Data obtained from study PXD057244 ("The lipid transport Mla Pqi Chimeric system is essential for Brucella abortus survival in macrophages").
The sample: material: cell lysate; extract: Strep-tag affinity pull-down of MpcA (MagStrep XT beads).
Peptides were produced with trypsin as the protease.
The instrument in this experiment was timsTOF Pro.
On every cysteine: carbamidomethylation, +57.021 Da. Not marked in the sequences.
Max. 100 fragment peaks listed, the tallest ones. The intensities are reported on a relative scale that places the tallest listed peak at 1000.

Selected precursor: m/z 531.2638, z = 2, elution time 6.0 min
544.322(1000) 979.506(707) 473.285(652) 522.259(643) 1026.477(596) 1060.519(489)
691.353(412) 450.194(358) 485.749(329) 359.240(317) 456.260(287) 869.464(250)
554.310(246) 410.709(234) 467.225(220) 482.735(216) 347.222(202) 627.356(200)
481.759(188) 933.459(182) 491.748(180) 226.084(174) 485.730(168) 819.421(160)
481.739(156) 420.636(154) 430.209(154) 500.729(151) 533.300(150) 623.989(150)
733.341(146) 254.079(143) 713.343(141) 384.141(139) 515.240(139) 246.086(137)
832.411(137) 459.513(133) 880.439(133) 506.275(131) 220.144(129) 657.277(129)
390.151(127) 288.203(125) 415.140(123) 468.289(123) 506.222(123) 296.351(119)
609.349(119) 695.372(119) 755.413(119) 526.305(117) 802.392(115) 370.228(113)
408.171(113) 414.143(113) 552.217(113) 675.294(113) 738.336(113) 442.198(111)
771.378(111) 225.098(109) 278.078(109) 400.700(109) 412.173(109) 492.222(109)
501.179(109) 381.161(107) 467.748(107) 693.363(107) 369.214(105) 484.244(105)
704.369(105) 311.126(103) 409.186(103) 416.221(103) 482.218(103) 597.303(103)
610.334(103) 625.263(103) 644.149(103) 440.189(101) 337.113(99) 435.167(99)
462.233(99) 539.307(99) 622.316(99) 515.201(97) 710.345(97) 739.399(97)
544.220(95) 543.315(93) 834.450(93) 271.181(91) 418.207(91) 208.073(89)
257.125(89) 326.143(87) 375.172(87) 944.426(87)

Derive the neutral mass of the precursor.
Neutral mass: 1060.513 Da; formula: (m/z − 1.00728) × 2.

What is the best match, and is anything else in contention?
1. QNQM(ox)ANAIR (0.99)

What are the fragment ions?
- 225.098: b2-H2O
- 226.084: b2-NH3
- 257.125: internal-ANA
- 271.181: y2-NH3
- 288.203: y2
- 359.240: y3
- 456.260: y4-NH3
- 467.225: y8^2+
- 473.285: y4
- 501.179: b4-NH3
- 522.259: parent-H2O^2+
- 544.322: y5
- 627.356: y6-CH4SO
- 691.353: y6
- 755.413: y7-CH4SO
- 802.392: y7-NH3
- 819.421: y7
- 869.464: y8-CH4SO
- 933.459: y8

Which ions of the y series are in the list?
y2, y3, y4, y5, y6, y7 and y8.

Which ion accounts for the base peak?
The signal at m/z 544.322 is annotated y5: the last 5 residues (ANAIR), charge 1+.

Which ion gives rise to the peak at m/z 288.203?
The annotation at m/z 288.203 is y2, which stands for the last 2 residues (IR), charge 1+.